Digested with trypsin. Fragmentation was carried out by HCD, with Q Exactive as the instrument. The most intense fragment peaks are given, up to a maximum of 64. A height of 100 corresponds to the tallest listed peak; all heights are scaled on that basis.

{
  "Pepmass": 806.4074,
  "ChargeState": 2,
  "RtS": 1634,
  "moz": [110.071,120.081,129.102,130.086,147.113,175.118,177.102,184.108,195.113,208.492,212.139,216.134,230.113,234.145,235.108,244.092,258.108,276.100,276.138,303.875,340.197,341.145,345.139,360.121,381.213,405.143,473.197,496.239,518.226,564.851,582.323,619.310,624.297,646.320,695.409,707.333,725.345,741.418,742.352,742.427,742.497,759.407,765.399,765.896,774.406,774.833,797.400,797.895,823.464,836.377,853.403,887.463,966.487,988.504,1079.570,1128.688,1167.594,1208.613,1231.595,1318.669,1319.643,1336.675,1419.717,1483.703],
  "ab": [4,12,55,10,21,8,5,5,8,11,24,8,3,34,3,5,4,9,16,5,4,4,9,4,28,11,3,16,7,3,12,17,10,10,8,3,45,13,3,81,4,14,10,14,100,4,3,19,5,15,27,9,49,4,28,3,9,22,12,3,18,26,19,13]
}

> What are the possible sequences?
KM[Oxidation]QELLQTQDFSK, probability 99%

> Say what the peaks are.
* 147.113 = y1
* 234.145 = y2
* 381.213 = y3
* 496.239 = y4
* 624.297 = y5
* 725.345 = y6
* 853.403 = y7
* 966.487 = y8
* 1079.570 = y9
* 1208.613 = y10
* 1336.675 = y11
* 1483.703 = y12
* 742.352 = y12++
* 276.138 = b2
* 646.320 = b5
* 759.407 = b6
* 887.463 = b7
* 988.504 = b8
* 1231.595 = b10
* 129.102 = y1-H2O
* 130.086 = y1-NH3
* 216.134 = y2-H2O
* 707.333 = y6-H2O
* 836.377 = y7-NH3
* 1318.669 = y11-H2O
* 1319.643 = y11-NH3
* 1419.717 = y12-CH4SO
* 212.139 = b2-CH4SO
* 340.197 = b3-CH4SO
* 582.323 = b5-CH4SO
* 695.409 = b6-CH4SO
* 823.464 = b7-CH4SO
* 1167.594 = b10-CH4SO
* 774.406 = parent-CH4SO++
* 797.400 = parent-H2O++
* 797.895 = parent-NH3++
* 230.113 = internal QT
* 235.108 = internal FS
* 244.092 = internal QD
* 258.108 = internal QE
* 276.100 = internal M[Oxidation]Q
* 345.139 = internal TQD
* 405.143 = internal M[Oxidation]QE
* 473.197 = internal QTQD
* 518.226 = internal M[Oxidation]QEL
* 120.081 = Imm-F

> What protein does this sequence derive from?
EH domain-containing protein 1 (EHD1, Q9H4M9), residues 358 to 370.